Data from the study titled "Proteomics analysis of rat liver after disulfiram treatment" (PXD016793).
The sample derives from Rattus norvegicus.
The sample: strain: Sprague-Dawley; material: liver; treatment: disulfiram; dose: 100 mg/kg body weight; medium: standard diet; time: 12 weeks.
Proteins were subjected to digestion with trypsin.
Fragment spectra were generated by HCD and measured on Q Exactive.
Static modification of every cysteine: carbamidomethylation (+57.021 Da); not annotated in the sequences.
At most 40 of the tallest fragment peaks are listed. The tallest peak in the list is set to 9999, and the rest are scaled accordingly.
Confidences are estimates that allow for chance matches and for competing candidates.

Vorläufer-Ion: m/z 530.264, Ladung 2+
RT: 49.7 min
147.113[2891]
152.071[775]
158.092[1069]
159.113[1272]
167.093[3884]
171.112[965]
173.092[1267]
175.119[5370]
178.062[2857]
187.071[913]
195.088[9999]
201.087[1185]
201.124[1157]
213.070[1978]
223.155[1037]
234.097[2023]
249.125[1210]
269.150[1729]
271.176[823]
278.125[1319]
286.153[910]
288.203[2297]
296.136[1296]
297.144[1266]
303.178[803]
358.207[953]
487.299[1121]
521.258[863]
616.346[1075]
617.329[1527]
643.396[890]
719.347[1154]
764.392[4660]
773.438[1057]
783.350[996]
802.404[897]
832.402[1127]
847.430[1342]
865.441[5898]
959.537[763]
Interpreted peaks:
mz,ion
175.119,y1 +R
288.203,y2 +L
617.329,y5 +AEE
764.392,y6 +F
865.441,y7 +T
195.088,b2 +GH
296.136,b3 +T
158.092,y1-NH3
271.176,y2-NH3
847.430,y7-H2O
278.125,b3-H2O
167.093,a2
521.258,precursor-H2O^2
173.092,int AE-CO
201.087,int AE
249.125,int TF
Potential peptides:
1) GHTFAEELR 99%
Molecular formula: C46H70N14O15; Share of listed intensity explained: 59%; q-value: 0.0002; Stretches of unproven order: G1-H2, A5-E7